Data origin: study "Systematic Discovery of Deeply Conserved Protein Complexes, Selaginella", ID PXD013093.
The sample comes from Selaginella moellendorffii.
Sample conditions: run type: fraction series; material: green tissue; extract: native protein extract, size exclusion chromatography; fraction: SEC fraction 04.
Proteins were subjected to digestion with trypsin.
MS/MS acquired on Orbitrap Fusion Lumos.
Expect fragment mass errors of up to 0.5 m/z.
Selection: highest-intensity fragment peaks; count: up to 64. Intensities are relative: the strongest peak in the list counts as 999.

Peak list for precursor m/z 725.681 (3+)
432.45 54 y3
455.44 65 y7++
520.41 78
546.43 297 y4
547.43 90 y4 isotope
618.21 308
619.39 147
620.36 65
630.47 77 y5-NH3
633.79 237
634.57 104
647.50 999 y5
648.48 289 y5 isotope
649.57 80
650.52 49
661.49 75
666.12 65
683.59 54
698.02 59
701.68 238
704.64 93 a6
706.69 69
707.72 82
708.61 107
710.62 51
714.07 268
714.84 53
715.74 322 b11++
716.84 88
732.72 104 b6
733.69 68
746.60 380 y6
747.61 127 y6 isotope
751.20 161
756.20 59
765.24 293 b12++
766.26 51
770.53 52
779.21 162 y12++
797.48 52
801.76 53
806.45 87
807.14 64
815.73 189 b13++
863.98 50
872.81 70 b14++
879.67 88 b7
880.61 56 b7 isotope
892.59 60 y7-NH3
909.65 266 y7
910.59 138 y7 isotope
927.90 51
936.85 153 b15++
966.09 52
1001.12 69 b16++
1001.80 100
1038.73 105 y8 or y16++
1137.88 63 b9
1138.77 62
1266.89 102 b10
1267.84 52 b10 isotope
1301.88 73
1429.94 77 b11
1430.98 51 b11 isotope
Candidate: VKDYLLM(+15.99)EEEYVTNQER
Confidence: firm
Modifications: oxidation on M7 | Elemental formula: C94H147N23O34S | Calculated mass: 2174.0202 Da | From protein: AAA+ ATPase domain-containing protein (SELMODRAFT_267030, D8R6E7) | Taxon: Selaginella moellendorffii